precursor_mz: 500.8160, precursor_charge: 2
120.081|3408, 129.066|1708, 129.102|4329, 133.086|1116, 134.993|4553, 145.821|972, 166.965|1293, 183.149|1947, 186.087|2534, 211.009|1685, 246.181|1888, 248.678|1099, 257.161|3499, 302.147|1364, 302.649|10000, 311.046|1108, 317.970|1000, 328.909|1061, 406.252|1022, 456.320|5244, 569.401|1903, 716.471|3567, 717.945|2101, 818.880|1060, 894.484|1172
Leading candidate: AGGVFLPIVK
ID confidence: 99%
Modified residues: none; Chemical formula: C49H81N11O11; Calculated monoisotopic mass: 999.6117 Da; Share of listed intensity explained: 41%; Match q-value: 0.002; Species: Brachypodium distachyon; Order taken from the database: A1-G2, P7-I8, V9-K10
Annotation: Imm-F = 120.081, b2 = 129.066, y1-H2O = 129.102, b3 = 186.087, y2 = 246.181, y4 = 456.320, y5 = 569.401, y6 = 716.471

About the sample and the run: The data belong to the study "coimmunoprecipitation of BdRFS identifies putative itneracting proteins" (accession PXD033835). The material is from Brachypodium distachyon. The study looks for proteins that interact with the Brachypodium distachyon Regulator of Stress and Flowering protein (BdRFS) in healthy leaf tissue. An N-terminally His-SUMO-tagged BdRFS, truncated by its first 45 residues to make it soluble, was used as bait for co-immunoprecipitation, and the eluted proteins were identified by LC-MS/MS. Sample conditions: material: leaf; health: healthy; extract: co-immunoprecipitation eluate, in-gel trypsin digest. Protease used: trypsin. Tandem mass spectra were obtained on Q Exactive HF by means of HCD fragmentation.